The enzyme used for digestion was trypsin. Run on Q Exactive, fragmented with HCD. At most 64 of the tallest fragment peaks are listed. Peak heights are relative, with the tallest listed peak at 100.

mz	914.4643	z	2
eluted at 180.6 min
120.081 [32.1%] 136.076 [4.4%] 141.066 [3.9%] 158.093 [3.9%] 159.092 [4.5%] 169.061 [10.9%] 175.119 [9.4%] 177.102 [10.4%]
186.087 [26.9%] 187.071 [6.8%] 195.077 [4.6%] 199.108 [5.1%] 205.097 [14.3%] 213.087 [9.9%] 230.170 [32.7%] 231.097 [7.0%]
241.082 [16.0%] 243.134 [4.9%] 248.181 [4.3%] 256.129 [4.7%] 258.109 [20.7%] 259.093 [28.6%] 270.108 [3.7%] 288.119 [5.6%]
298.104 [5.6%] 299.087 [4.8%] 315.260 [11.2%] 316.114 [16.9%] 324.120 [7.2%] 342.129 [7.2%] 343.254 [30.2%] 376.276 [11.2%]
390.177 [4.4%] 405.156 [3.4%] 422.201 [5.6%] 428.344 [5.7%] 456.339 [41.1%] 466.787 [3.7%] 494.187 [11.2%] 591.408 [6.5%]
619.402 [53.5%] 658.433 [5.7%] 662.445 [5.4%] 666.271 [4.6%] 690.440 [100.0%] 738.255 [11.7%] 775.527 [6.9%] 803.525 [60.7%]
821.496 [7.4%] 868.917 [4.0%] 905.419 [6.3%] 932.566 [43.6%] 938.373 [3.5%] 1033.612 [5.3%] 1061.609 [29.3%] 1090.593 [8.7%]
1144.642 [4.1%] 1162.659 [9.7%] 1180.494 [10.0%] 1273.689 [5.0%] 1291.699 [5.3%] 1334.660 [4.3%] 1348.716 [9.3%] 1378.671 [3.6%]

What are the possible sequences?
[TMT6plex]-LLYAIEETEGFGQE
Probability: 0.99
Next best: n/a

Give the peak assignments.
120.081 (Imm-F), 136.076 (Imm-Y), 158.093 (internal-GQ-CO), 169.061 (internal-EG-H2O), 177.102 (internal-GF-CO), 186.087 (internal-GQ), 187.071 (internal-EG), 205.097 (internal-GF), 213.087 (internal-ET-H2O), 230.170 (cleaved tag), 231.097 (internal-ET), 243.134 (internal-IE), 258.109 (y2-H2O), 259.093 (y2-NH3), 270.108 (internal-TEG-H2O), 288.119 (internal-TEG), 315.260 (a1), 316.114 (y3-NH3), 343.254 (b1), 390.177 (internal-GFGQ), 428.344 (a2), 456.339 (b2), 591.408 (a3), 619.402 (b3), 662.445 (a4), 666.271 (y6), 690.440 (b4), 775.527 (a5), 803.525 (b5), 932.566 (b6), 1033.612 (a7), 1061.609 (b7), 1144.642 (b8-H2O), 1162.659 (b8), 1273.689 (b9-H2O), 1291.699 (b9), 1348.716 (b10)

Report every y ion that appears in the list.
y6.

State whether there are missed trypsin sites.
No.